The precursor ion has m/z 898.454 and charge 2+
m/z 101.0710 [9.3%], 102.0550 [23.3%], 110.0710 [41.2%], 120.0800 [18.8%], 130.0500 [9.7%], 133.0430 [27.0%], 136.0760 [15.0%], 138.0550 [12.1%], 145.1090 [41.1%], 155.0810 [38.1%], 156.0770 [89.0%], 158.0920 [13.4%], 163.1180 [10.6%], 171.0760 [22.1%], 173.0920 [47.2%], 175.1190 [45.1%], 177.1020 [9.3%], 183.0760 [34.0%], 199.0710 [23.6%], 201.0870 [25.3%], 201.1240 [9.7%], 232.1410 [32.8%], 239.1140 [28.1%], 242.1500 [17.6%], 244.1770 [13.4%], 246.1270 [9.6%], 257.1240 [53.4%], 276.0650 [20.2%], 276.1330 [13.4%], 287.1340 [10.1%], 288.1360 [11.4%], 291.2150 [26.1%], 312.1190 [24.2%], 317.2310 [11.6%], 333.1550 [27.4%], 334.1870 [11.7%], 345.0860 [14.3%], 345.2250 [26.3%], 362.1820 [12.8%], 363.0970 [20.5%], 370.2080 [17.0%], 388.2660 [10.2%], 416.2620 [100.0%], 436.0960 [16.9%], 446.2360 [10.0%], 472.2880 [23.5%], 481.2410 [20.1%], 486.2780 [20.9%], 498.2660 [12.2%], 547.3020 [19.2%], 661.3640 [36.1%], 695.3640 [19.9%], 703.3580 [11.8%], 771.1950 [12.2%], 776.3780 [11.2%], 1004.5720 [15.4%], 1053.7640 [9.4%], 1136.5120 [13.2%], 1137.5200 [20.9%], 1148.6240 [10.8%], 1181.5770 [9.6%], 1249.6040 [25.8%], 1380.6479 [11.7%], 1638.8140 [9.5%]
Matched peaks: 175.1190 is y1 +R | 661.3640 is y6 | 776.3780 is y7 +D | 1136.5120 is y11 | 1380.6479 is y13 +ML | 232.1410 is b1 +(+144.10)-S | 345.2250 is b2 +L | 416.2620 is b3 +A | 547.3020 is b4 +M | 158.0920 is y1-NH3 | 317.2310 is a2 | 388.2660 is a3 | 287.1340 is internal NTA | 102.0550 is imm. E | 145.1090 is tag ion
Proposed peptide: (+144.10)-SLAMLGSSEDNTALSR
Posterior probability: 99%
Molecular formula: C70[13C]3H126N21[15N]O28S
Backbone bonds with an ion: 8 of 15
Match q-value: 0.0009
Observed mass: 1794.893 Da

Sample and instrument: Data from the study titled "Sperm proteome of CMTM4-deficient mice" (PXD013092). The sample derives from Mus musculus. Sample conditions: material: sperm; itraq mix: Cmtm4 knockout and wild type. Cleaved with trypsin. Spectra were acquired on Q Exactive.